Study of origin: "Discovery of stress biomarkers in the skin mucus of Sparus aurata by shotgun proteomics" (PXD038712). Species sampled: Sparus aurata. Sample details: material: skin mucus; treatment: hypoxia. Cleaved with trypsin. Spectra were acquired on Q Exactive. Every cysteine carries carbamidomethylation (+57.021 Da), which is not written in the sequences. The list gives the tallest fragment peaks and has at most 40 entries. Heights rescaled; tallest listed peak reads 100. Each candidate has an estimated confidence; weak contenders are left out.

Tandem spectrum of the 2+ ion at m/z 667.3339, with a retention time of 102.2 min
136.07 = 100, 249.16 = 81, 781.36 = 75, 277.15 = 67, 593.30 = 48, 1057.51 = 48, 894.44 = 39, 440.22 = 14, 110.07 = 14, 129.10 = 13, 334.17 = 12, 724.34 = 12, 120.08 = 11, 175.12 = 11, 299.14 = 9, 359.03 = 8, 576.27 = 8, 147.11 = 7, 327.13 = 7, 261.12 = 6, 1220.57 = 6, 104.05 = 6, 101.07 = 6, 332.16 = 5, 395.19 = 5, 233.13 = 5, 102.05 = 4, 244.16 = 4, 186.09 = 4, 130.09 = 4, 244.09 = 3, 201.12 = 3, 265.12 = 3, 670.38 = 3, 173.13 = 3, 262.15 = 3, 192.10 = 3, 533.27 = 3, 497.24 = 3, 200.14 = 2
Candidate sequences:
#1 IYYLGMPYASR (99%)
Formula: C63H92N14O16S | Calculated mass: 1332.6536 Da | Error: -0.3 ppm | Share of listed intensity explained: 85% | Backbone bonds with an ion: 8 of 10 | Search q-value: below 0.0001 | Precursor neutral mass: 1332.653 Da | Order taken from the database: P7-A9
Matched peaks:
104.05	immonium M
136.07	immonium Y
175.12	y1
233.13	int(PY-CO)
249.16	a2
261.12	int(PY)
262.15	y2
277.15	b2
299.14	int(YY-CO)
327.13	int(YY)
332.16	int(PYA)
334.17	int(YLG)
440.22	b3
497.24	int(YYLG)
576.27	y5-NH3
593.30	y5
724.34	y6
781.36	y7
894.44	y8
1057.51	y9
1220.57	y10